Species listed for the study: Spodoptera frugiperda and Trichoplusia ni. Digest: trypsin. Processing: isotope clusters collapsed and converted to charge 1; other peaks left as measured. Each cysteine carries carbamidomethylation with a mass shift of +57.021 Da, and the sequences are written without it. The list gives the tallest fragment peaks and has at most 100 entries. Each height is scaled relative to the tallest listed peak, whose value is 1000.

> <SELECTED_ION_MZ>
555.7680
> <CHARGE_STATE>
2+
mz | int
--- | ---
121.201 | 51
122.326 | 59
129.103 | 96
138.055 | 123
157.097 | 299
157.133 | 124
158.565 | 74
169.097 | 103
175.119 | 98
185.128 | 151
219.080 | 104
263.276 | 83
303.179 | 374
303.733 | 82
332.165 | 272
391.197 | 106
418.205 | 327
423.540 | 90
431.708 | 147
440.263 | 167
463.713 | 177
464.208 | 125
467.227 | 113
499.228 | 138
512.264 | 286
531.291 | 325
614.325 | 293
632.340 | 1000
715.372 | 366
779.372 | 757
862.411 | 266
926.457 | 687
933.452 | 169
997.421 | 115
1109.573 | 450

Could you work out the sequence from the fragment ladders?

The precursor at m/z 555.7680 with charge 2+ has a neutral mass of 1109.521 Da.

y ladder (C-terminus first), start = water + proton (19.018):
y1 175.119: +156.101 = R
y ion 303.179: +128.060 = maybe Q, or A + G; order not shown
y ion 418.205: +115.026 = D
y ion 531.291: +113.086 = L/I
y ion 632.340: +101.049 = T
y ion 779.372: +147.032 = M(+15.99)
Last y -> MH+ (whole peptide): 331.16 = a gap that this step does not resolve

b series, read from the N-terminus, beginning at a proton (1.007):
b2 185.128: +184.121 = maybe A + L/I; order not shown
b3 332.165: +147.037 = M(+15.99)

Together the steps give [184.121 Da]M(ox)M(ox)TLD[128.060 Da]R, with each open stretch written as its mass. Each L may be isoleucine.

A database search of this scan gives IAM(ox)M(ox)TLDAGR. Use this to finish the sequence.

- IA: calculated 184.121, observed 184.121
- AG: calculated 128.059, observed 128.060
The peptide's calculated mass is 1109.521 Da.

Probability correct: 0.99
Explained peaks: 175.12 (y1 +R) | 303.18 (y3 +AG) | 418.21 (y4 +D) | 531.29 (y5 +L) | 632.34 (y6 +T) | 779.37 (y7 +M(ox)) | 463.71 (y8(2+) +M(ox)) | 499.23 (y9(2+) +A) | 185.13 (b2 +IA) | 332.17 (b3 +M(ox)) | 614.33 (y6-H2O) | 715.37 (y7-CH4SO) | 862.41 (y8-CH4SO) | 431.71 (y8-CH4SO(2+)) | 933.45 (y9-CH4SO) | 467.23 (y9-CH4SO(2+)) | 157.13 (a2) | 219.08 (int. AM(ox))